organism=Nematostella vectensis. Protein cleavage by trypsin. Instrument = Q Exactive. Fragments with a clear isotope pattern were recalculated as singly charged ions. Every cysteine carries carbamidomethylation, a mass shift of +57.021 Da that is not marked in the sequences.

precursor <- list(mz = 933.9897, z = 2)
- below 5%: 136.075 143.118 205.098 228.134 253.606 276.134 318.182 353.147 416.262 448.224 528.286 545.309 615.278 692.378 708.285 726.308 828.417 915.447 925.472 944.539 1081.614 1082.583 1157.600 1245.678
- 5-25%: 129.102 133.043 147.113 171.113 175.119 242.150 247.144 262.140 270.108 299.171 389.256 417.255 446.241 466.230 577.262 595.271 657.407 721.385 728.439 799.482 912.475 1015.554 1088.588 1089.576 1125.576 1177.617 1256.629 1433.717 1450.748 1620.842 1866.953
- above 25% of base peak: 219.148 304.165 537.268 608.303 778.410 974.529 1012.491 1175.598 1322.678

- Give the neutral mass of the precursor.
  Subtract 1.00728 from the m/z and multiply the result by 2: 1865.965 Da.

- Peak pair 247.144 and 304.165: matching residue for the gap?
  Difference 57.021, in line with glycine (G) (residue mass 57.021).

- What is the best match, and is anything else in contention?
  VFGLQFSNPVGLAAGFDK
Assignment confidence: 0.99
Competing matches: none

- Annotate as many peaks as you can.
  [(147.113, "y1"), (262.140, "y2"), (466.230, "y4"), (537.268, "y5"), (608.303, "y6"), (721.385, "y7"), (778.410, "y8"), (974.529, "y10"), (1175.598, "y12"), (1322.678, "y13"), (1450.748, "y14"), (1620.842, "y16"), (247.144, "b2"), (304.165, "b3"), (417.255, "b4"), (545.309, "b5"), (692.378, "b6"), (1089.576, "b10"), (129.102, "y1-18"), (448.224, "y4-18"), (1157.600, "y12-18"), (1433.717, "y14-17"), (528.286, "b5-17"), (219.148, "a2"), (389.256, "a4"), (925.472, "parent-17^2+"), (143.118, "internal GL-28"), (171.113, "internal GL"), (205.098, "internal FG"), (242.150, "internal LQ"), (276.134, "internal QF"), (299.171, "internal GLQ"), (318.182, "internal FGL"), (446.241, "internal FGLQ")]

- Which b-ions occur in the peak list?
  b2, b3, b4, b5, b6 and b10.

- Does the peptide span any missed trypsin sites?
  None were missed.

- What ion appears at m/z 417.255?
  m/z 417.255 represents b4, namely the first 4 residues (VFGL), charge 1+.

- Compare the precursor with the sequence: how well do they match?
  Since the calculated m/z is 933.9911, the error works out to -1.5 ppm.